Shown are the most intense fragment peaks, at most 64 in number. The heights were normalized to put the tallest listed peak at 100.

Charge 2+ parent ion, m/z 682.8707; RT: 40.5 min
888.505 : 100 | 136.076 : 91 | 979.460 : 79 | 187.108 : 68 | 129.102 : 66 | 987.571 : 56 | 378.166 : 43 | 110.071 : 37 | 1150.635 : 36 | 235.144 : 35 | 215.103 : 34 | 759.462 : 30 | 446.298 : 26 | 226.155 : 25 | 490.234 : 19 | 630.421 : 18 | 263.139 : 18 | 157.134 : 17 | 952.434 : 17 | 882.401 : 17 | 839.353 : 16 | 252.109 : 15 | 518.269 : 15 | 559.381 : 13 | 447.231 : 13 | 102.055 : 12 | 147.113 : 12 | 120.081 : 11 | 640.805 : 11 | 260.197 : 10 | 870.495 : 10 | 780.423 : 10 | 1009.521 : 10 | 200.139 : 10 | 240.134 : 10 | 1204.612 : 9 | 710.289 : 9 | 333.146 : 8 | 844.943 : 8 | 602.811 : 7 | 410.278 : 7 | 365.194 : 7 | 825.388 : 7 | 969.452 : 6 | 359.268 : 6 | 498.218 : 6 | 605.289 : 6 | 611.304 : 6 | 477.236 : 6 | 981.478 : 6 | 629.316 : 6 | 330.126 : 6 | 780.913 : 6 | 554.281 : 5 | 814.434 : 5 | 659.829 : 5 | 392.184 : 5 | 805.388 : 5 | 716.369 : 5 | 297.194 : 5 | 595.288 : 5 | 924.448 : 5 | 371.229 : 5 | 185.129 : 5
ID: DVYVEEAISVLK
Probability correct: 99%
Formula: C62H101N13O21
Intensity explained: 61%
Protein match: Carboxyl-terminal protease (Celly_0783, F0RCD8)
Residues: 679-690
Observed mass: 1363.727 Da
Fragment matches:
| m/z | ion |
|---|---|
| 147.113 | y1 |
| 260.197 | y2 |
| 359.268 | y3 |
| 446.298 | y4 |
| 559.381 | y5 |
| 630.421 | y6 |
| 759.462 | y7 |
| 888.505 | y8 |
| 987.571 | y9 |
| 1150.635 | y10 |
| 215.103 | b2 |
| 378.166 | b3 |
| 477.236 | b4 |
| 129.102 | y1-H2O |
| 371.229 | y7-H2O 2+ |
| 870.495 | y8-H2O |
| 187.108 | a2 |
| 157.134 | internal AI-CO |
| 185.129 | internal AI |
| 235.144 | internal VY-CO |
| 263.139 | internal VY |
| 392.184 | internal YVE |
| 102.055 | imm(E) |
| 136.076 | imm(Y) |

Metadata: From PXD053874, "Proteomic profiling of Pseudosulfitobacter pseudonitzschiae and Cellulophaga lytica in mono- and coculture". The study's record names Cellulophaga lytica and Pseudosulfitobacter pseudonitzschiae. Sample conditions: material: cells from agar colonies; medium: RMAR agar (1.2% agar). Digestion of the proteins employed trypsin. Fragmentation: HCD; instrument: Orbitrap Exploris 480.